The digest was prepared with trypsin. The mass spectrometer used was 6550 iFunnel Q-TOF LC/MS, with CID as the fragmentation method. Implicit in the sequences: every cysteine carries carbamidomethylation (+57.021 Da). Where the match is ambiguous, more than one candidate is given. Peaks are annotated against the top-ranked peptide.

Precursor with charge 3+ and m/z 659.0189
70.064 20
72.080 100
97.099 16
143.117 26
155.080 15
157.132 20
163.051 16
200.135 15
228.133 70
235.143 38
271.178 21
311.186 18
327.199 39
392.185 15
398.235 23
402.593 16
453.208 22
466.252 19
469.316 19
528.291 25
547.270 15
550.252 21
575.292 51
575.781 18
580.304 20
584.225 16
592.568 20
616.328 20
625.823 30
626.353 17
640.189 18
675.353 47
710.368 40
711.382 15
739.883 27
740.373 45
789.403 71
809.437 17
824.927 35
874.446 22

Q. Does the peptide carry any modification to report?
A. None to report.

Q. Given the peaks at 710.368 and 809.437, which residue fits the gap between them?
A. The residue mass of valine (V) is 99.068, which matches the gap of 99.069.

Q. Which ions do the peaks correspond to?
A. immonium V 72.08; y15++ 789.40; b3+ 228.13; y11++ 575.29; y13++ 675.35; y6+ 710.37; b4+ 327.20; y16++ 824.93; y12++ 625.82; y14++ 739.88; b5+ 398.24; y17++ 874.45; immonium P 70.06; y18+++ 616.33; y4+ 466.25; y7+ 809.44; b7+ 626.35; int(GP) 155.08

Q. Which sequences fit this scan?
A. AGVVAVEVTGGPEVPFHPGR [0.99]